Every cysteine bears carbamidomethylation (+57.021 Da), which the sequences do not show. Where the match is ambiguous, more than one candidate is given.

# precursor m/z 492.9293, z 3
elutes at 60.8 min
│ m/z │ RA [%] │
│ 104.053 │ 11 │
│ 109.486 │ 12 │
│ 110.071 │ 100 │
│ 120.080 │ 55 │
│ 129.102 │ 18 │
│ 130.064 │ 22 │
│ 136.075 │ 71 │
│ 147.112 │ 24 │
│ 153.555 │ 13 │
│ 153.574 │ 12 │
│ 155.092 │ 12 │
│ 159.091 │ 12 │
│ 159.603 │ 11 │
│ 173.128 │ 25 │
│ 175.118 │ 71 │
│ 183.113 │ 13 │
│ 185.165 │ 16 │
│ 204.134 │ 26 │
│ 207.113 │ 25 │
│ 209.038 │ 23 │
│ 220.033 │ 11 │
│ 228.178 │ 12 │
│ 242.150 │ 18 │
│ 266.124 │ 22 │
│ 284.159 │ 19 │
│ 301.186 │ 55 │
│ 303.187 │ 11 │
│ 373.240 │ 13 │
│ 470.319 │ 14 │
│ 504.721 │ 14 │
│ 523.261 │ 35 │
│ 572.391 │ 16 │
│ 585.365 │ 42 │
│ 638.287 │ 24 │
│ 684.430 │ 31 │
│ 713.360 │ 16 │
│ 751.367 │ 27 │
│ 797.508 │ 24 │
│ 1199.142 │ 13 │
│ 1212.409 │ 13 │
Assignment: QILGNTVLDYQGR - 90%
Modified residues: none | Precursor error: -4.8 ppm | Protein match: Lysine--tRNA ligase (lysU, A0A0K2GCL3) | Protein positions: 293-305 | Protein's organism: Nitrospira moscoviensis | Observed mass: 1475.766 Da | Stretches of unproven order: Q1-I2, L3-V7, Y10-G12
Peaks accounted for:
  136.08 Y immonium
  175.12 y1
  242.15 b2
  523.26 y4
  638.29 y5
  751.37 y6

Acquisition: Taxonomy: Nitrospira moscoviensis. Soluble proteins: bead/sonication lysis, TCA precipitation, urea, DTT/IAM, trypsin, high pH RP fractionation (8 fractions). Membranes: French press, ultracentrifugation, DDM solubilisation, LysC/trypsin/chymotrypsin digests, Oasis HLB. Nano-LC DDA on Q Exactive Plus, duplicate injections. Enzyme used for proteolysis: trypsin.